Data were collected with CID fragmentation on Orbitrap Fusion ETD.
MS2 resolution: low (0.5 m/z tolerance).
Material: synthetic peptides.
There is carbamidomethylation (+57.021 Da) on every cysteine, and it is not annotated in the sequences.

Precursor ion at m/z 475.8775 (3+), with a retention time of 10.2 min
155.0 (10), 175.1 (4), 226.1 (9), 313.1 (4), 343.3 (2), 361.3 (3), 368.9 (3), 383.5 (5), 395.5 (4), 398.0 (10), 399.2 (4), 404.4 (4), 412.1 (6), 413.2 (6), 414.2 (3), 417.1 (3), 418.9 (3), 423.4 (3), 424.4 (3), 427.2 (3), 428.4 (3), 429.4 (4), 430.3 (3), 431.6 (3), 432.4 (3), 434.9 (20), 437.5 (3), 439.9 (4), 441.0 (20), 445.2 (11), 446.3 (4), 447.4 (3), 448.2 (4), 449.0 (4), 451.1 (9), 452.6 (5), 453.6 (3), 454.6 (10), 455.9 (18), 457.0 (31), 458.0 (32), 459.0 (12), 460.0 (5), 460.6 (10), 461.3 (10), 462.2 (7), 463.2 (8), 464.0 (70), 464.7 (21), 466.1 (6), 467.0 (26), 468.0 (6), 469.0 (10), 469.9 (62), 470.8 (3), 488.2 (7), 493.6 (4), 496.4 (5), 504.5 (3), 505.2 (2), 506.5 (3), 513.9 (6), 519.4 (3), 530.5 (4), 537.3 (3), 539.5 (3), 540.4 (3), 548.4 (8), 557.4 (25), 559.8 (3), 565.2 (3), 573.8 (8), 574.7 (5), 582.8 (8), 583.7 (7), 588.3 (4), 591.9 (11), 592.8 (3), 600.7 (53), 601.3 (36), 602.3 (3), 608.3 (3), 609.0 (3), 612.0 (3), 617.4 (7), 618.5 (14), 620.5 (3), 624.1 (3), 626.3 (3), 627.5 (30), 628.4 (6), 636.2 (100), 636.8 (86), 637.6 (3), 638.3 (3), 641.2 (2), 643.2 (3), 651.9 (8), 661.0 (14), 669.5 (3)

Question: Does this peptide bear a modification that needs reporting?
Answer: No reportable modification.

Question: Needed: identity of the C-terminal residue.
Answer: It is serine (S).

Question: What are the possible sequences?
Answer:
1) GPASSHCQLAHSSS (secure)

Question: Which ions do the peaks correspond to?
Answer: 636.2 y_12(2+); 600.7 y_11(2+); 601.3 y_6; 457.0 y_13(3+); 627.5 y_12-18(2+); 557.4 y_10(2+); 441.0 b_13(3+); 661.0 b_13(2+); 591.9 y_11-18(2+); 445.2 y_8(2+); 155.0 b_2; 226.1 b_3; 651.9 b_13-18(2+); 488.2 y_5; 313.1 b_4; 537.3 b_6; 602.3 y_6 isotope; 417.1 y_4